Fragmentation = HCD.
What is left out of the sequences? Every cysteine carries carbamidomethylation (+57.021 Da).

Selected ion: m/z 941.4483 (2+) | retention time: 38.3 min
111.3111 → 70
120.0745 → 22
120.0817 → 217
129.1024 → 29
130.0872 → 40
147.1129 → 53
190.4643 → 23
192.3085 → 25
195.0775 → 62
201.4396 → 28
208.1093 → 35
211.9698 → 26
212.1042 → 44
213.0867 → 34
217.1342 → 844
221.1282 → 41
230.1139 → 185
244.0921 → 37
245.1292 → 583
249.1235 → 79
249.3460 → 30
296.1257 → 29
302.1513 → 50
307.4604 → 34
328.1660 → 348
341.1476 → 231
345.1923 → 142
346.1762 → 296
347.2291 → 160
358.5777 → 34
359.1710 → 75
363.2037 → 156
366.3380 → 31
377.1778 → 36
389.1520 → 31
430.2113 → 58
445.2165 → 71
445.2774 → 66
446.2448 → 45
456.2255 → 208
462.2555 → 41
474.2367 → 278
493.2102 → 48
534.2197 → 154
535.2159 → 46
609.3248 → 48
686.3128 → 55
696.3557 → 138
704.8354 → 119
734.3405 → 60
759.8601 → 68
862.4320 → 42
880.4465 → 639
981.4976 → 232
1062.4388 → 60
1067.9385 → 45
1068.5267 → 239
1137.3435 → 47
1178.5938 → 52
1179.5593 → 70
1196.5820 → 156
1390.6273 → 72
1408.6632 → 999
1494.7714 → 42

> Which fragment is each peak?
y1 +K 147.1129
y3 +SL 347.2291
y4 +D 462.2555
y5 +F 609.3248
y6 +S 696.3557
y8 +PS 880.4465
y9 +T 981.4976
y10 +S 1068.5267
y11 +Q 1196.5820
y13 +PD 1408.6632
y13 2+ 704.8354
b2 +PF 245.1292
b3 +T 346.1762
b4 +Q 474.2367
b6 +PD 686.3128
y1-H2O 129.1024
y1-NH3 130.0872
y8-H2O 862.4320
y11-NH3 1179.5593
y14-H2O 2+ 759.8601
b3-H2O 328.1660
b4-H2O 456.2255
a2 217.1342
internal-TQ-H2O 212.1042
internal-PD 213.0867
internal-FT-CO 221.1282
internal-TQ 230.1139
internal-DQ 244.0921
internal-FT 249.1235
internal-QPD 341.1476
internal-PSSFD 534.2197
imm(F) 120.0817

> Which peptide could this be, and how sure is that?
PFTQPDQSTPSSFDSLK
How sure: 99%

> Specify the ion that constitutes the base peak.
m/z 1408.6632 corresponds to y13, i.e. the last 13 residues (PDQSTPSSFDSLK), charge 1+.

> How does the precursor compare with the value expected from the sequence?
We calculate m/z 941.4469, so the error is +1.5 ppm.